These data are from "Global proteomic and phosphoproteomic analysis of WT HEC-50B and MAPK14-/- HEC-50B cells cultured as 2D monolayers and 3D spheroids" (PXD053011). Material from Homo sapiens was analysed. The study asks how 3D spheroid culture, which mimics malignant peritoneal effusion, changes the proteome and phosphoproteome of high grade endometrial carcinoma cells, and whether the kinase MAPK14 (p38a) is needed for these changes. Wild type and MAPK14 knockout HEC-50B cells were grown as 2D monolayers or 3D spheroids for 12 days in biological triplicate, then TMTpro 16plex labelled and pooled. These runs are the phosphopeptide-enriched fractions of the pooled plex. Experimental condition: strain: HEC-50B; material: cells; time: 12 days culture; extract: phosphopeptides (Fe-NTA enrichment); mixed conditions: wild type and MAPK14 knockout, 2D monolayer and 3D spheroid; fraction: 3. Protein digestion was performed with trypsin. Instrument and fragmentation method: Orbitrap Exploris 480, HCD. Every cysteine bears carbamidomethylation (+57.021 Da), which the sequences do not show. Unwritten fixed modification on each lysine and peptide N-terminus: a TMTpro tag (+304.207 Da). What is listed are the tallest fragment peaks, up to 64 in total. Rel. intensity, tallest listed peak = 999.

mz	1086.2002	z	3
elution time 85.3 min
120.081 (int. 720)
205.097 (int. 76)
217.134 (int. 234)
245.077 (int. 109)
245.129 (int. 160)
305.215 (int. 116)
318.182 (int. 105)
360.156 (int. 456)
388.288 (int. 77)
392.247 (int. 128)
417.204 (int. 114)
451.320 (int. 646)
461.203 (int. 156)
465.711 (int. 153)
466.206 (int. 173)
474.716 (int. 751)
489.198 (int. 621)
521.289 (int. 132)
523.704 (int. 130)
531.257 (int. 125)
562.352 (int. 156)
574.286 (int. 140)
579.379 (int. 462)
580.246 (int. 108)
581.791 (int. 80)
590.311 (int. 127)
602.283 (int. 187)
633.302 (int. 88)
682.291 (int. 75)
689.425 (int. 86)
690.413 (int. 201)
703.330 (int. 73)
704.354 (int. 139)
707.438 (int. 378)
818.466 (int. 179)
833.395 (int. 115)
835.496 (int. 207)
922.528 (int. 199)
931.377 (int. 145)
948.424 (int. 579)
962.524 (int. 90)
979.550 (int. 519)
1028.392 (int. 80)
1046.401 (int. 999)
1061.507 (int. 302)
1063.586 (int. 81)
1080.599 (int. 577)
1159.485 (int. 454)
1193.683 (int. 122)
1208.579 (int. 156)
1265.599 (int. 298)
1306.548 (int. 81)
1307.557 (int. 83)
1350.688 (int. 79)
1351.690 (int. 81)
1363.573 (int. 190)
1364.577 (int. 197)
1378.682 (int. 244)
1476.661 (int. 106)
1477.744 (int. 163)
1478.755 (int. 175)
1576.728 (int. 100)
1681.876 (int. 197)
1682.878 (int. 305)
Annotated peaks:
451.320  y1 +K
579.379  y2 +Q
707.438  y3 +Q
835.496  y4 +Q
922.528  y5 +S
979.550  y6 +G
1080.599  y7 +T
1193.683  y8 +I
1681.876  y12
392.247  b1 +S
521.289  b2 +E
931.377  b5 +S[Phospho]NE
1046.401  b6 +D
1159.485  b7 +L
1306.548  b8 +F
1363.573  b9 +G
1476.661  b10 +L
562.352  y2-NH3
689.425  y3-H2O
690.413  y3-NH3
818.466  y4-NH3
962.524  y6-NH3
590.311  b3-H3PO4
704.354  b4-H3PO4
833.395  b5-H3PO4
948.424  b6-H3PO4
1028.392  b6-H2O
1061.507  b7-H3PO4
1208.579  b8-H3PO4
1265.599  b9-H3PO4
1378.682  b10-H3PO4
1477.744  b11-H3PO4
205.097  internal FG
217.134  internal PF-CO
245.077  internal ED
245.129  internal PF
318.182  internal LFG
360.156  internal PFD
489.198  internal PFDE
602.283  internal PFDEI
703.330  internal PFDEIT
120.081  imm. F
305.215  cleaved tag
1307.557  b8 M+1
1364.577  b9 M+1
1478.755  b11-H3PO4 M+1
1682.878  y12 M+1
Best match: SES[Phospho]NEDLFGLVPFDEITGSQQQK (99%)
Molecular formula: C127[13C]14H221N30[15N]4O51P | Precursor error: -1.4 ppm | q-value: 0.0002 | Protein: BMP-2-inducible protein kinase (BMP2K, Q9NSY1) | Organism: Homo sapiens | Neutral mass: 3255.579 Da | Residues the ladder does not order: S3-E5, P12-E15